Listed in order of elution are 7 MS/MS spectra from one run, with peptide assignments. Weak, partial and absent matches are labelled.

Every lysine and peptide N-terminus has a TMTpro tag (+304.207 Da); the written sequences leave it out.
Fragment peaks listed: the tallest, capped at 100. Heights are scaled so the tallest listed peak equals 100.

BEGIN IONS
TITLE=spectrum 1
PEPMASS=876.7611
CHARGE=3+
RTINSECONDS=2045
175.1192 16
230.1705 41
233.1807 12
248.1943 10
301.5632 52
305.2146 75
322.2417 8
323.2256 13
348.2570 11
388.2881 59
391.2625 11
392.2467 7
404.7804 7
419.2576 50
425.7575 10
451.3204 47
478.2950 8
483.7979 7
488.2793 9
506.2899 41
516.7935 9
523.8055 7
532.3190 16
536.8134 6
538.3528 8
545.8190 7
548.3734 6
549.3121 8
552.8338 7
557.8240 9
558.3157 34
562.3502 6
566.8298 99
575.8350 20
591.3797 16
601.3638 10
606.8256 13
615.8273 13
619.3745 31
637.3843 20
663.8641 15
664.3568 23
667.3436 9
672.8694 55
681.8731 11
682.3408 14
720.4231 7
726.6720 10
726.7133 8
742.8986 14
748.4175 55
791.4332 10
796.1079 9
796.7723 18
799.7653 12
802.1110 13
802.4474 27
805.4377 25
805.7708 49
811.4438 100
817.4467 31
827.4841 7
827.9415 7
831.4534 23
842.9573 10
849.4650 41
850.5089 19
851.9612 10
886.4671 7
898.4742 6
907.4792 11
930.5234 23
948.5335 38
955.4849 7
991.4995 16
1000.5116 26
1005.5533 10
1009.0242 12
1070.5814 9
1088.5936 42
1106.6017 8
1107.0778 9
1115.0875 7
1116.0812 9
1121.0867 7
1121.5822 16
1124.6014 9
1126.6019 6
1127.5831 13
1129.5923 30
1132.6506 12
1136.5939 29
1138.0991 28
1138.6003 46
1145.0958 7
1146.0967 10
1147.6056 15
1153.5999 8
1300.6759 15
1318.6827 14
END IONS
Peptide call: NSLETVGT(ph)PDS(ph)GRGRGEK, probability 99%
Chemical formula: C90[13C]14H178N28[15N]4O42P2
Matched peaks:
- y(1), 451.3204
- y(3), 637.3843
- y(5), 850.5089
- y(5)²⁺, 425.7575
- y(7)²⁺, 532.3190
- b(1), 419.2576
- b(2), 506.2899
- b(3), 619.3745
- b(4), 748.4175
- b(5), 849.4650
- b(6), 948.5335
- b(7), 1005.5533
- y(2)-H2O, 562.3502
- y(7)-NH3²⁺, 523.8055
- y(8)-H3PO4, 1132.6506
- y(8)-H3PO4²⁺, 566.8298
- y(10)-H3PO4²⁺, 672.8694
- b(2)-H2O, 488.2793
- b(3)-H2O, 601.3638
- b(5)-H2O, 831.4534
- b(6)-H2O, 930.5234
- b(8)-H3PO4, 1088.5936
- b(10)-H3PO4, 1300.6759
- a(1), 391.2625
- a(2), 478.2950
- a(3), 591.3797
- a(4), 720.4231
- tag ion, 305.2146

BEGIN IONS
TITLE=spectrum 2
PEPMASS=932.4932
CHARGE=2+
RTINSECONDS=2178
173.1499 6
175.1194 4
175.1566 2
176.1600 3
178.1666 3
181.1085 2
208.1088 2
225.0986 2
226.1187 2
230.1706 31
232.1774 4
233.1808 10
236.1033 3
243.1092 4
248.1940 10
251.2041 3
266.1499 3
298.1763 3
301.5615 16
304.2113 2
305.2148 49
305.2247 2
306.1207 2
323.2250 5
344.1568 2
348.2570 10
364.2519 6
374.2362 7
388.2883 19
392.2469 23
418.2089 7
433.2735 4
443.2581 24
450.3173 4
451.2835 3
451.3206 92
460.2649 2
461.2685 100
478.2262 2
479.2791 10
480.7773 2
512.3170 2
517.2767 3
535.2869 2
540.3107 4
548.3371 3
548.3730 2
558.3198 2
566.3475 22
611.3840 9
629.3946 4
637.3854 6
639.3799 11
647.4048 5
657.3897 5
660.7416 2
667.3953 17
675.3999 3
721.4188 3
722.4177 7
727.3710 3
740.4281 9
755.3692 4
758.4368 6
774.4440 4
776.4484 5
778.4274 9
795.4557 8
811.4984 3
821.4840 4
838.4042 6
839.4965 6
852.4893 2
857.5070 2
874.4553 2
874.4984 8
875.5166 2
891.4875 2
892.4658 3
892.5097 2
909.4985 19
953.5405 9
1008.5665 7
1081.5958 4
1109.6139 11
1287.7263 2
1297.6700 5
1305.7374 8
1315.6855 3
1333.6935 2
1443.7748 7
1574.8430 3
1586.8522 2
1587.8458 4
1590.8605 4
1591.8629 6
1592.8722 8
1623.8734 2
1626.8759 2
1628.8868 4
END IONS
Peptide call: SS(ph)PVTVNQTDK, probability 99%
Chemical formula: C64[13C]14H133N16[15N]4O29P
Matched peaks:
- y(1), 451.3206
- y(2), 566.3475
- y(3), 667.3953
- y(4), 795.4557
- y(5), 909.4985
- y(6), 1008.5665
- y(7), 1109.6139
- y(9), 1305.7374
- b(1), 392.2469
- b(4), 755.3692
- y(2)-H2O, 548.3371
- y(4)-NH3, 778.4274
- y(5)-H2O, 891.4875
- y(5)-NH3, 892.4658
- y(9)-H2O, 1287.7263
- b(2)-H3PO4, 461.2685
- b(3)-H3PO4, 558.3198
- b(4)-H3PO4, 657.3897
- b(5)-H3PO4, 758.4368
- b(5)-H2O, 838.4042
- b(6)-H3PO4, 857.5070
- b(10)-H3PO4, 1315.6855
- a(1), 364.2519
- a(4), 727.3710
- int(NQ), 243.1092
- int(PVT), 298.1763
- int(NQT), 344.1568
- tag ion, 305.2148

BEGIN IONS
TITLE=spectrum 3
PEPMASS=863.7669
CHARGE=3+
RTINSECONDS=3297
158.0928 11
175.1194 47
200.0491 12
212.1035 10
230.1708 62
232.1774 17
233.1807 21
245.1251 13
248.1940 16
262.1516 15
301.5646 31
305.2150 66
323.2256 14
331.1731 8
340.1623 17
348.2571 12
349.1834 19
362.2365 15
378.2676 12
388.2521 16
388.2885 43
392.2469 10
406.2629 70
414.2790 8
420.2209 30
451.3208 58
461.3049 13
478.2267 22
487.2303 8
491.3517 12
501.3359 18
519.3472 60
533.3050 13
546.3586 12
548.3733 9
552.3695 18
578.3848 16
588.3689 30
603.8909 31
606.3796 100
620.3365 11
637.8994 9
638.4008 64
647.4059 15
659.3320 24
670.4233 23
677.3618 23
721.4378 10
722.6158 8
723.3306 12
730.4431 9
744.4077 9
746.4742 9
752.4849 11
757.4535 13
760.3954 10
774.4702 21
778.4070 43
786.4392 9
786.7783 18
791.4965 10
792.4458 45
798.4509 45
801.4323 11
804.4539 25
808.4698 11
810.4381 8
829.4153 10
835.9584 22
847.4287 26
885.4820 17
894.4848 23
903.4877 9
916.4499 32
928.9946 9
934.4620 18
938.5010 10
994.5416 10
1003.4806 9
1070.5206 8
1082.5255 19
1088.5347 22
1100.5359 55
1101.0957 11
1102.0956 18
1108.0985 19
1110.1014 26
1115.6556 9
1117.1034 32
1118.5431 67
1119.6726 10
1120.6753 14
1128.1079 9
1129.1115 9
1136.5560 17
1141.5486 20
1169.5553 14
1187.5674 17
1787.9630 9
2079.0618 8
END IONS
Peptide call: TLSPAKS(ph)PSSS(ph)TGSIASSR, probability 80%; TLSPAKS(ph)PSS(ph)STGSIASSR, probability 5%; TLSPAKS(ph)PSSST(ph)GSIASSR, probability 5%
Matched peaks (top candidate):
- y(1), 175.1194
- y(2), 262.1516
- y(3), 349.1834
- y(4), 420.2209
- y(5), 533.3050
- y(6), 620.3365
- y(7), 677.3618
- y(8), 778.4070
- b(1), 406.2629
- b(2), 519.3472
- b(3), 606.3796
- b(5), 774.4702
- b(6)²⁺, 603.8909
- y(1)-NH3, 158.0928
- y(2)-NH3, 245.1251
- y(3)-H2O, 331.1731
- y(8)-H2O, 760.3954
- y(9)-H3PO4, 847.4287
- y(10)-H3PO4, 934.4620
- y(12)-H3PO4, 1118.5431
- b(2)-H2O, 501.3359
- b(3)-H2O, 588.3689
- b(7)-H3PO4²⁺, 638.4008
- b(9)-H3PO4²⁺, 730.4431
- a(1), 378.2676
- a(2), 491.3517
- a(3), 578.3848
- a(5), 746.4742
- tag ion, 305.2150

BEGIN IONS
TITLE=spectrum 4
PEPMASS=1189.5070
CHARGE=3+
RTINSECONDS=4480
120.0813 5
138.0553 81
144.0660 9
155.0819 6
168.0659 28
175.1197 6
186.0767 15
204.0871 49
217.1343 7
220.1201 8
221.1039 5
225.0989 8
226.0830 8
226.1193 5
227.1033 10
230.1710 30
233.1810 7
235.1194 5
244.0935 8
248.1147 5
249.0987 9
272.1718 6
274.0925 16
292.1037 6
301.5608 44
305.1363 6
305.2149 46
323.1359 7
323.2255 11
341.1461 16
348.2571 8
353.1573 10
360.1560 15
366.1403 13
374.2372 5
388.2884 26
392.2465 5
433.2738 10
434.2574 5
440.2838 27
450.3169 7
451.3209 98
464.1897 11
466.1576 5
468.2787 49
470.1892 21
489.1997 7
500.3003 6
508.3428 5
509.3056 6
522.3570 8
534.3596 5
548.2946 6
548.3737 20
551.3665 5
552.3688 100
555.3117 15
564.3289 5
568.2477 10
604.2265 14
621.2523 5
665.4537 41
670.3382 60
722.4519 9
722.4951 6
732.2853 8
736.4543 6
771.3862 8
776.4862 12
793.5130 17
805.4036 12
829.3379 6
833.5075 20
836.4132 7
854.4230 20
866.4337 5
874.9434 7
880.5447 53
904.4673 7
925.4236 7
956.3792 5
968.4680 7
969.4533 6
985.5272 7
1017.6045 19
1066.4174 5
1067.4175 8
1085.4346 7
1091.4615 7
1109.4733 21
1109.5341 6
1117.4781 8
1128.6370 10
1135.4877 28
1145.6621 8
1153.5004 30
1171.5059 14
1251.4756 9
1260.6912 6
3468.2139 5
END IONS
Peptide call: YSDTT(ph)DS(ph)DPENEPFDEDQHSQITK, probability 95%
Chemical formula: C132[13C]14H220N32[15N]4O63P2
Matched peaks:
- y(1), 451.3209
- y(2), 552.3688
- y(3), 665.4537
- y(4), 793.5130
- y(5), 880.5447
- y(6), 1017.6045
- y(6)²⁺, 509.3056
- y(7), 1145.6621
- y(8), 1260.6912
- y(12)²⁺, 874.9434
- y(16)²⁺, 1109.5341
- b(1), 468.2787
- b(2), 555.3117
- b(3), 670.3382
- b(4), 771.3862
- y(2)-H2O, 534.3596
- y(4)-NH3, 776.4862
- y(6)-H2O²⁺, 500.3003
- y(7)-NH3, 1128.6370
- y(7)-H2O²⁺, 564.3289
- y(12)-NH3²⁺, 866.4337
- b(5)-H3PO4, 854.4230
- b(6)-H3PO4, 969.4533
- b(8)-H3PO4, 1251.4756
- a(1), 440.2838
- int(HS), 225.0989
- int(EN-H2O), 226.0830
- int(PE), 227.1033
- int(EN), 244.0935
- int(PEN-H2O), 323.1359
- int(PEN), 341.1461
- int(QHS), 353.1573
- int(PFD), 360.1560
- int(PENE), 470.1892
- int(EPFD), 489.1997
- int(PFDED), 604.2265
- int(PFDEDQ), 732.2853
- F immonium, 120.0813
- tag ion, 305.2149

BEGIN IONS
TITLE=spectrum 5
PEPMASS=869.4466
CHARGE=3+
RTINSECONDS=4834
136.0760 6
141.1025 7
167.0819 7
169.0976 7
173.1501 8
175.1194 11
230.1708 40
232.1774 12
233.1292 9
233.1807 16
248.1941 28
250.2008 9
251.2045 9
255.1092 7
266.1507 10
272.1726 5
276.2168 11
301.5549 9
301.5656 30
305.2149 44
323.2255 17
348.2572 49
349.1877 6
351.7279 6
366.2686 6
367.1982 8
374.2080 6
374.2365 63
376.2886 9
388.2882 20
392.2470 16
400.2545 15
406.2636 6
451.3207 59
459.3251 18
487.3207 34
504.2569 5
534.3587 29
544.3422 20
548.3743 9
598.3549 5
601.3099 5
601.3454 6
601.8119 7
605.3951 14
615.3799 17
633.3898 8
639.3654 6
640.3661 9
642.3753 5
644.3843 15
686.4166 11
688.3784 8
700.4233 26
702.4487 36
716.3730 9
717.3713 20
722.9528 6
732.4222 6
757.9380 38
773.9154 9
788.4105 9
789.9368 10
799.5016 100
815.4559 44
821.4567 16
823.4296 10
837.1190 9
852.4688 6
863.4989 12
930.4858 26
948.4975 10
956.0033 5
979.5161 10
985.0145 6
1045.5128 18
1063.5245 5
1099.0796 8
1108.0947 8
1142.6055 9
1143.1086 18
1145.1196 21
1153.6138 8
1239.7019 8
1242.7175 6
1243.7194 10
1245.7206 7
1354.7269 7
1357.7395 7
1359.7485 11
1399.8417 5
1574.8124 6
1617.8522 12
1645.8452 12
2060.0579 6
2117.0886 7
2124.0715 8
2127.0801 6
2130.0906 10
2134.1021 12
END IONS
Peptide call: S(ph)IGAAEDDRPYLAPPAM(ox)K, probability 99%
Chemical formula: C99[13C]14H183N24[15N]4O37PS
Matched peaks:
- y(1), 451.3207
- y(2), 598.3549
- y(5), 863.4989
- y(10)²⁺, 732.4222
- y(11)²⁺, 789.9368
- y(2)-CH4SO, 534.3587
- y(3)-CH4SO, 605.3951
- y(4)-CH4SO, 702.4487
- y(5)-CH4SO, 799.5016
- y(10)-CH4SO, 1399.8417
- y(10)-CH4SO²⁺, 700.4233
- y(11)-CH4SO²⁺, 757.9380
- y(17)-H2O, 2117.0886
- b(2)-H3PO4, 487.3207
- b(3)-H3PO4, 544.3422
- b(4)-H3PO4, 615.3799
- b(5)-H3PO4, 686.4166
- b(6)-H3PO4, 815.4559
- b(7)-H3PO4, 930.4858
- b(8)-H3PO4, 1045.5128
- b(9)-H3PO4²⁺, 601.3099
- b(12)-H3PO4, 1574.8124
- b(13)-H3PO4, 1645.8452
- b(13)-H3PO4²⁺, 823.4296
- b(16)-H3PO4²⁺, 956.0033
- int(APP), 266.1507
- int(PYL), 374.2080
- Y immonium, 136.0760
- tag ion, 305.2149
- b(9)-H3PO4²⁺ isotope, 601.8119

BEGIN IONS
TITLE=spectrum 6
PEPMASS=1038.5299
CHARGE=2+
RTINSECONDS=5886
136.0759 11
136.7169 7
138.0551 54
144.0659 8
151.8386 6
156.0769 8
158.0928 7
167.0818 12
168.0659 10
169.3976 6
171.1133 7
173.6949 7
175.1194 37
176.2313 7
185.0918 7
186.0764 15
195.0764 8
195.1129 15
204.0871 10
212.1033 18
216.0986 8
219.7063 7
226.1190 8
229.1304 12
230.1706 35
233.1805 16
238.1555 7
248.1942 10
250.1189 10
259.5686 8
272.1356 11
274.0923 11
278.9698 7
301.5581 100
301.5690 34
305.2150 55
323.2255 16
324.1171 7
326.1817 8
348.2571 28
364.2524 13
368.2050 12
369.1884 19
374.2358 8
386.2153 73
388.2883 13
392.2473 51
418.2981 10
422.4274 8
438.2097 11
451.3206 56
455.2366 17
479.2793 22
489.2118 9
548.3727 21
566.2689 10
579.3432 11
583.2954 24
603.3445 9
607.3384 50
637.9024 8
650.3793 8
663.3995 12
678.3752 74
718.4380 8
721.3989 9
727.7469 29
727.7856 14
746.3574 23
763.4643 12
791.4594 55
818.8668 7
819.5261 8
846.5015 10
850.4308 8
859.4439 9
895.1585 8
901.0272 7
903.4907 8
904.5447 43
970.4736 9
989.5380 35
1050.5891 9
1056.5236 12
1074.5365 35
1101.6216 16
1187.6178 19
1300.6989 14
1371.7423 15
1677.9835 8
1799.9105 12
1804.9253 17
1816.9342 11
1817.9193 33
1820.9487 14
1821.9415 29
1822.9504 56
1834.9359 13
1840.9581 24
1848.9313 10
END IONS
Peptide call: SSQALLSQLYQS(ph)PNR, probability 99%
Chemical formula: C80[13C]7H144N23[15N]2O31P
Matched peaks:
- y(1), 175.1194
- y(3), 386.2153
- b(1), 392.2473
- b(2), 479.2793
- b(3), 607.3384
- b(4), 678.3752
- b(5), 791.4594
- b(6), 904.5447
- y(1)-NH3, 158.0928
- y(2)-NH3, 272.1356
- y(3)-H2O, 368.2050
- y(3)-NH3, 369.1884
- y(4)-H3PO4, 455.2366
- y(5)-H3PO4, 583.2954
- y(6)-H3PO4, 746.3574
- y(7)-H3PO4, 859.4439
- y(9)-H3PO4, 1074.5365
- y(10)-H3PO4, 1187.6178
- y(11)-H3PO4, 1300.6989
- y(12)-H3PO4, 1371.7423
- b(8)-H2O, 1101.6216
- a(1), 364.2524
- a(3), 579.3432
- a(4), 650.3793
- a(5), 763.4643
- precursor-H3PO4²⁺, 989.5380
- Y immonium, 136.0759
- tag ion, 305.2150

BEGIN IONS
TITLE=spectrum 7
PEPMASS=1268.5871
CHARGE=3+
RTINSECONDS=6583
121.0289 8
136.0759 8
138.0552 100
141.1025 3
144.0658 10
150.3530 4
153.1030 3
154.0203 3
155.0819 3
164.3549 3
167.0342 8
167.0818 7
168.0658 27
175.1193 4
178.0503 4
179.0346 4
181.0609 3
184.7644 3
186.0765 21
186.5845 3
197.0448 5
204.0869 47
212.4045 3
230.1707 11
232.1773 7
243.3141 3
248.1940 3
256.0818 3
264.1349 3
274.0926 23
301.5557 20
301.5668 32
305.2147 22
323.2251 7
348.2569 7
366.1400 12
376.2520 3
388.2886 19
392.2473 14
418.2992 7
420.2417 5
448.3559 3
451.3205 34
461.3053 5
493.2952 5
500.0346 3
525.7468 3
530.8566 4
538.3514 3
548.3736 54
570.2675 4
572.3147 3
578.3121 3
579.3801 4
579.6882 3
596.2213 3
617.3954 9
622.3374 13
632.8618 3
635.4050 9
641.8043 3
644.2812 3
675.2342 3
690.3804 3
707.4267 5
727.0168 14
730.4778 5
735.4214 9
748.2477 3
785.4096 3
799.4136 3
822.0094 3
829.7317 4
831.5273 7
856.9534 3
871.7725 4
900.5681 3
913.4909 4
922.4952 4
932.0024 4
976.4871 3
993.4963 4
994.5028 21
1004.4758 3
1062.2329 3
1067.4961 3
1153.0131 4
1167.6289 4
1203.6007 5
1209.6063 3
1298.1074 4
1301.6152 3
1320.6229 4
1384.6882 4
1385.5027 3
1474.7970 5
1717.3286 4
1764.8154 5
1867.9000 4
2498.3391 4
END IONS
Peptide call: STELGSDYYELSDSRGS(ph)AQESLDTIS(ph)PK, probability 50%; STELGSDYYELSDSRGS(ph)AQESLDT(ph)ISPK, probability 30%; something else, probability 20%
Matched peaks (top candidate):
- y(1), 451.3205
- y(2), 548.3736
- b(1), 392.2473
- b(2), 493.2952
- b(3), 622.3374
- b(4), 735.4214
- b(7), 994.5028
- b(9), 1320.6229
- b(13), 1764.8154
- b(15)²⁺, 1004.4758
- y(3)-H3PO4, 617.3954
- y(4)-H3PO4, 730.4778
- y(5)-H3PO4, 831.5273
- y(11)-H3PO4, 1474.7970
- b(7)-H2O, 976.4871
- b(17)-H3PO4²⁺, 1067.4961
- a(4), 707.4267
- Y immonium, 136.0759
- tag ion, 305.2147

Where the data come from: The sample analysed here came from Mus musculus. Sample details: material: brain. The peptides come from proteins digested with trypsin. Which instrument and fragmentation? Q Exactive HF and HCD.